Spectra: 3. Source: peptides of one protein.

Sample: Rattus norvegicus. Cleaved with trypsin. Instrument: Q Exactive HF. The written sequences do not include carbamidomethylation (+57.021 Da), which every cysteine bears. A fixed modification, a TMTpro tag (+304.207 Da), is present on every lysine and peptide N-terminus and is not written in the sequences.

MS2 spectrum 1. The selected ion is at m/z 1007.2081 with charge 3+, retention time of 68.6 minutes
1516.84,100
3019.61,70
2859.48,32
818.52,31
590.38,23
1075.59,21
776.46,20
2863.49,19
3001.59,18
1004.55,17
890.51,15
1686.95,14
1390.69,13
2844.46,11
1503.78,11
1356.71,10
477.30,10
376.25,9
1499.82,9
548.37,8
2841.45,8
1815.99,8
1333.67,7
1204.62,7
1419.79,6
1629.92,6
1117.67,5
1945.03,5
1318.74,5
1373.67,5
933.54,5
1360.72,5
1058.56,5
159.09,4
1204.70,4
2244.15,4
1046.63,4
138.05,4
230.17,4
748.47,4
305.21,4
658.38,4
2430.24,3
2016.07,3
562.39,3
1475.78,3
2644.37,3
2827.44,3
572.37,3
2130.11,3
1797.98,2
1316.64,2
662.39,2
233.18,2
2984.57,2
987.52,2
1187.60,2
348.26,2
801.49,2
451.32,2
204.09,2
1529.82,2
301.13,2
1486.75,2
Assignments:
m/z 451.32: y_1
m/z 548.37: y_2
m/z 818.52: y_4
m/z 933.54: y_5
m/z 1046.63: y_6
m/z 1117.67: y_7
m/z 1204.70: y_8
m/z 1318.74: y_9
m/z 1419.79: y_10
m/z 1516.84: y_11
m/z 1629.92: y_12
m/z 1686.95: y_13
m/z 1815.99: y_14
m/z 1945.03: y_15
m/z 2016.07: y_16
m/z 2130.11: y_17
m/z 2244.15: y_18
m/z 2430.24: y_19
m/z 2644.37: y_21
m/z 376.25: b_1
m/z 477.30: b_2
m/z 590.38: b_3
m/z 776.46: b_4
m/z 890.51: b_5
m/z 1004.55: b_6
m/z 1075.59: b_7
m/z 1204.62: b_8
m/z 1333.67: b_9
m/z 1390.69: b_10
m/z 1503.78: b_11
m/z 801.49: y_4-NH3
m/z 1499.82: y_11-NH3
m/z 1797.98: y_14-H2O
m/z 572.37: b_3-H2O
m/z 987.52: b_6-NH3
m/z 1058.56: b_7-NH3
m/z 1187.60: b_8-NH3
m/z 1316.64: b_9-NH3
m/z 1373.67: b_10-NH3
m/z 1486.75: b_11-NH3
m/z 348.26: a_1
m/z 562.39: a_3
m/z 748.47: a_4
m/z 1475.78: a_11
m/z 3019.61: precursor
m/z 301.13: internal-WN
m/z 159.09: immonium W
m/z 305.21: whole tag
Peptide call: ATLWNNAEEGLPTNSALDNRPK
Reliability: very high

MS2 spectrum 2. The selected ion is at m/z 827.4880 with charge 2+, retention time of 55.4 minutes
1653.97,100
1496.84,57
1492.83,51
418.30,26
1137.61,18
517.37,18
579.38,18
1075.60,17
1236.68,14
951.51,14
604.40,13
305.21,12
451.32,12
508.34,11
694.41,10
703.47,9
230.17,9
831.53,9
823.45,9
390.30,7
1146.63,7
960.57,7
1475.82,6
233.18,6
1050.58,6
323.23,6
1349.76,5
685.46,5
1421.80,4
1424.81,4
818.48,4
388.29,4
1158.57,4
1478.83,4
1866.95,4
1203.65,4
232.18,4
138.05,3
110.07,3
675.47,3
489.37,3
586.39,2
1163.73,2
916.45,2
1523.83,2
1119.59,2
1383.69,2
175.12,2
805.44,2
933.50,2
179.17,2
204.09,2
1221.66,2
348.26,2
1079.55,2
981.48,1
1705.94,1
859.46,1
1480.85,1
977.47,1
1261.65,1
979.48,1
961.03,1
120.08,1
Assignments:
m/z 451.32: y_1
m/z 508.34: y_2
m/z 579.38: y_3
m/z 694.41: y_4
m/z 823.45: y_5
m/z 951.51: y_6
m/z 1050.58: y_7
m/z 1137.61: y_8
m/z 1236.68: y_9
m/z 418.30: b_1
m/z 517.37: b_2
m/z 604.40: b_3
m/z 703.47: b_4
m/z 831.53: b_5
m/z 960.57: b_6
m/z 1075.60: b_7
m/z 1146.63: b_8
m/z 1203.65: b_9
m/z 805.44: y_5-H2O
m/z 933.50: y_6-H2O
m/z 1119.59: y_8-H2O
m/z 586.39: b_3-H2O
m/z 685.46: b_4-H2O
m/z 390.30: a_1
m/z 489.37: a_2
m/z 675.47: a_4
m/z 818.48: precursor-H2O(2+)
m/z 1653.97: precursor
m/z 305.21: whole tag
Peptide call: LVSVQEDAGK
Reliability: very high

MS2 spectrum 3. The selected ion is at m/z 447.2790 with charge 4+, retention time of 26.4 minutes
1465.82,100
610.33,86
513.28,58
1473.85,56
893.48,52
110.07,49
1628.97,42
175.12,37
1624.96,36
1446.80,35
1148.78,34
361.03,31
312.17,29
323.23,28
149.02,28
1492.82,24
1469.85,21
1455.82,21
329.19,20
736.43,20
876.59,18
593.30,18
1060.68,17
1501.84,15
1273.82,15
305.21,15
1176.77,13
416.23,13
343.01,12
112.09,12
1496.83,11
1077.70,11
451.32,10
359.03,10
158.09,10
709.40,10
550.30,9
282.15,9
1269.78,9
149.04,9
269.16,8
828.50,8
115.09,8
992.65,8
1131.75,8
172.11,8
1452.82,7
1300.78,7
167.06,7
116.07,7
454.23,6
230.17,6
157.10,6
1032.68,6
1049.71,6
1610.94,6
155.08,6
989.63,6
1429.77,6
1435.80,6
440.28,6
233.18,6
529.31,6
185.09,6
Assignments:
m/z 175.12: y_1
m/z 329.19: y_3
m/z 416.23: y_4
m/z 513.28: y_5
m/z 610.33: y_6
m/z 709.40: y_7
m/z 893.48: y_9
m/z 1077.70: b_4
m/z 1176.77: b_5
m/z 1273.82: b_6
m/z 158.09: y_1-NH3
m/z 312.17: y_3-NH3
m/z 593.30: y_6-NH3
m/z 876.59: b_2-NH3
m/z 1060.68: b_4-NH3
m/z 1049.71: a_4
m/z 1148.78: a_5
m/z 282.15: internal-PPS
m/z 112.09: immonium R-NH3
m/z 305.21: whole tag
Peptide call: KRPSVPPSPGR
Reliability: very high

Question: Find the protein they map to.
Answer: 1-phosphatidylinositol 3-phosphate 5-kinase (Pikfyve, A0A8I5YBG1).